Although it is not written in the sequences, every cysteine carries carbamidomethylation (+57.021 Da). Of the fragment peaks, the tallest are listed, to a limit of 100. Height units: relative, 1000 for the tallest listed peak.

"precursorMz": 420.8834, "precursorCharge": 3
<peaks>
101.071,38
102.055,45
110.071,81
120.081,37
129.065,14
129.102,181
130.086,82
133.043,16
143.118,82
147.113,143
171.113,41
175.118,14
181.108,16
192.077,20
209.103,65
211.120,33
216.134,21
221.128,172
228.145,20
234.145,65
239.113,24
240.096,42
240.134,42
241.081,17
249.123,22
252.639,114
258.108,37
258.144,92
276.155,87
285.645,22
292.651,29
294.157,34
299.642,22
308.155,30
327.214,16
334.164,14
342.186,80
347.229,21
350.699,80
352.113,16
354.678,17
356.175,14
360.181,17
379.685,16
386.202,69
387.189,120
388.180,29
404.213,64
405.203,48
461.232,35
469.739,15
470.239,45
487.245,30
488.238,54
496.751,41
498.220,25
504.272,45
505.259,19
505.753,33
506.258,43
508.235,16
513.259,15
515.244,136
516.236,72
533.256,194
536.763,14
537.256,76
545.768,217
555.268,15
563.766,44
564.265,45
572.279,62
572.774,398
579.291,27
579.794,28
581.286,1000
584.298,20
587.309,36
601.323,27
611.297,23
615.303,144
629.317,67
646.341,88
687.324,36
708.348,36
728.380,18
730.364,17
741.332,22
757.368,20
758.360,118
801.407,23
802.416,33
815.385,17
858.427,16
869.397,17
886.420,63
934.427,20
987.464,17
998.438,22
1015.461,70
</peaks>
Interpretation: VARCQLEQEK - confident, 99%
PTMs: only the fixed ones
Monoisotopic mass: 1259.6292 Da
Precursor error: -0.7 ppm
Explained intensity: 63%
Backbone bonds with an ion: 9 of 9
Measured neutral mass: 1259.628 Da
Termini: one end was not made by the enzyme
Stretches of unproven order: none
Peak assignments:
  101.071 imm(Q)
  102.055 imm(E)
  129.102 y_1-H2O
  130.086 y_1-NH3
  133.043 imm(C(cam))
  143.118 a_2
  147.113 y_1
  171.113 b_2
  228.145 AR internal
  240.096 EQ-H2O internal
  258.108 EQ internal
  258.144 y_2-H2O
  276.155 y_2
  299.642 b_5-NH3 2+
  308.155 b_5 2+
  327.214 b_3
  386.202 y_3-H2O
  387.189 y_3-NH3
  388.180 ARC internal
  404.213 y_3
  487.245 b_4
  515.244 y_4-H2O
  516.236 ARCQ internal
  533.256 y_4
  536.763 y_8-H2O 2+
  537.256 y_8-NH3 2+
  545.768 y_8 2+
  572.279 y_9-H2O 2+
  572.774 y_9-NH3 2+
  581.286 y_9 2+
  587.309 a_5
  615.303 b_5
  629.317 y_5-NH3
  646.341 y_5
  728.380 b_6
  757.368 y_6-NH3
  934.427 y_7

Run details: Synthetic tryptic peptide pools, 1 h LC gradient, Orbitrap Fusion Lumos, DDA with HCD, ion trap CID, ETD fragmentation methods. Experimental condition: run type: standard; material: synthetic tryptic peptide pool. Fragmentation was done with HCD. The sample consists of synthetic peptides.